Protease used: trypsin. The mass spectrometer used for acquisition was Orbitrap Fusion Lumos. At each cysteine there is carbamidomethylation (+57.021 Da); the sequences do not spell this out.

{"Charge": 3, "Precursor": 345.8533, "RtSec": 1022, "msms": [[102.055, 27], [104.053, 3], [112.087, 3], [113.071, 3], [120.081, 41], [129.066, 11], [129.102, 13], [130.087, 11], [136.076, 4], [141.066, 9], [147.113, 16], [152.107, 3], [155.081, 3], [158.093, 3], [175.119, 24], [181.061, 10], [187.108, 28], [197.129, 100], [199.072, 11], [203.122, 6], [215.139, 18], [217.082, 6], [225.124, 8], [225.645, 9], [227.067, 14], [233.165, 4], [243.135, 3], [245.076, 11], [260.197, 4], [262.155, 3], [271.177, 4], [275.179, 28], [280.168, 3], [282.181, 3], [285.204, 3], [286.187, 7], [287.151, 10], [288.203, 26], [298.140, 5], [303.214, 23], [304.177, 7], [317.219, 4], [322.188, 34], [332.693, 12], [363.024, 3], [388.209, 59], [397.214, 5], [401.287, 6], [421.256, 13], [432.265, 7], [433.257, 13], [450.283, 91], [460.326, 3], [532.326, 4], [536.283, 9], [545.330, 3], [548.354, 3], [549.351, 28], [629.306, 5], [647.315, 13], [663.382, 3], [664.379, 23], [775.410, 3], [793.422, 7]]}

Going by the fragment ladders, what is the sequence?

Precursor (3+) at m/z 345.8533: neutral mass 1034.538 Da.

Take water plus a proton (19.018) as the start and read the y series from the C-terminus:
y1 147.113: +128.095 = K
y2 303.214: +156.101 = R
y3 450.283: +147.069 = F
y4 549.351: +99.068 = V
y5 664.379: +115.028 = D
y6 793.422: +129.043 = E
Last y ion to MH+: 242.12 = a gap that could be E + L/I, or K + N

The steps fix [242.12]EDVFRK, where a mass stands for residues that they leave open.

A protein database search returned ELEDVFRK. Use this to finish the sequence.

EL weighs 242.127, for the gap of 242.12.
Whole peptide: calculated 1034.540 Da, measured 1034.538.

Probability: 0.99
Peaks accounted for: 102.055: a1 | 112.087: imm(R-NH3) | 120.081: imm(F) | 129.102: y1-H2O | 130.087: y1-NH3 | 147.113: y1 | 215.139: a2 | 217.082: int ED-CO | 225.124: b2-H2O | 225.645: y3²⁺ | 227.067: int ED-H2O | 243.135: b2 | 245.076: int ED | 275.179: y4²⁺ | 285.204: y2-H2O | 286.187: y2-NH3 | 303.214: y2 | 304.177: int FR | 332.693: y5²⁺ | 388.209: y6-H2O²⁺ | 397.214: y6²⁺ | 433.257: y3-NH3 | 450.283: y3 | 532.326: y4-NH3 | 549.351: y4 | 664.379: y5 | 775.410: y6-H2O | 793.422: y6